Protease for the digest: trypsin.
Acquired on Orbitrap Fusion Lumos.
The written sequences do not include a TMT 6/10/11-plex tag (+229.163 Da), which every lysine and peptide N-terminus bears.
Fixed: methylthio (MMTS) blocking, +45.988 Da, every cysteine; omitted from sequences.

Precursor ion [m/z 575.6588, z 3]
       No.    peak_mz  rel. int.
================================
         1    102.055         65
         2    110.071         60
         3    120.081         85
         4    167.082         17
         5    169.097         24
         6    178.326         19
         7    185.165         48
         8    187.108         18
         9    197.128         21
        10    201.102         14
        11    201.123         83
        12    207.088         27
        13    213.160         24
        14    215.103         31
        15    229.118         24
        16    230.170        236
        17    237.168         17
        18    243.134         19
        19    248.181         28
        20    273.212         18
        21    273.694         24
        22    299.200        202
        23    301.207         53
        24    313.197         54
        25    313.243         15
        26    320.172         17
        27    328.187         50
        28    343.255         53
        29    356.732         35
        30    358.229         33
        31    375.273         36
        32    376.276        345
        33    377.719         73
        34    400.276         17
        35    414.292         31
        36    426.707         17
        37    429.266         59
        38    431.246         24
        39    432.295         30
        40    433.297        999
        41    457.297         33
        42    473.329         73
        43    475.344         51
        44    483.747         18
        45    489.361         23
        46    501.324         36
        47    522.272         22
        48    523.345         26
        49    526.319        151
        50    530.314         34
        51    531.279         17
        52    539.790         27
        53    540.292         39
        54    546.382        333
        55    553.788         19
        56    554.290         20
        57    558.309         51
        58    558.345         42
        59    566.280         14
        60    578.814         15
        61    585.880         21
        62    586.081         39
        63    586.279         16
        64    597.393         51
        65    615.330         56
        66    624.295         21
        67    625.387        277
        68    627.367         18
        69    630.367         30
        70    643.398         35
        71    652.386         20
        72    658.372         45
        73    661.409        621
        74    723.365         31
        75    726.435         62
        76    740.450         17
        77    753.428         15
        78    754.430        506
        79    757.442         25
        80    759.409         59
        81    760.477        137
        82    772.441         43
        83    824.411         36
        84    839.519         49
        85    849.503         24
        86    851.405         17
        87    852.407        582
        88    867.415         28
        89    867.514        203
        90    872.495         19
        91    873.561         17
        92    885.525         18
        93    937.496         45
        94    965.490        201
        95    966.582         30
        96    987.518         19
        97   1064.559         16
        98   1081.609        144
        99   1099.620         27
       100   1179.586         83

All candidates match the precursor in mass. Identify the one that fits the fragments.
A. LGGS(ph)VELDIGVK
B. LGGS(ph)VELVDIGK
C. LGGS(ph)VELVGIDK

The peptide is LGGS(ph)VELVDIGK (B). A count of matched b and y ions gives 11 for A, 16 for B and 12 for C.

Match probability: 99%
Fragment annotation: 433.297 is y2, 661.409 is y4, 852.407 is b6, 754.430 is b6-H3PO4, 376.276 is y1, 546.382 is y3, 625.387 is b5-H3PO4, 230.170 is intact tag, 867.514 is b7-H3PO4, 965.490 is b7, 526.319 is b4-H3PO4, 1081.609 is b9-H3PO4, 760.477 is y5, 201.123 is internal VE-CO, 1179.586 is b9, 102.055 is imm(E), 343.255 is b1, 328.187 is internal LVD, 185.165 is internal LV-CO, 937.496 is a7, 824.411 is a6, 643.398 is y4-H2O, 457.297 is b3, 215.103 is internal VD, 723.365 is b5, 966.582 is b8-H3PO4, 229.118 is internal VE, 273.694 is y3++, 213.160 is internal LV, 624.295 is b4, 243.134 is internal EL, 187.108 is internal VD-CO, 400.276 is b2, 873.561 is y6, 1064.559 is b8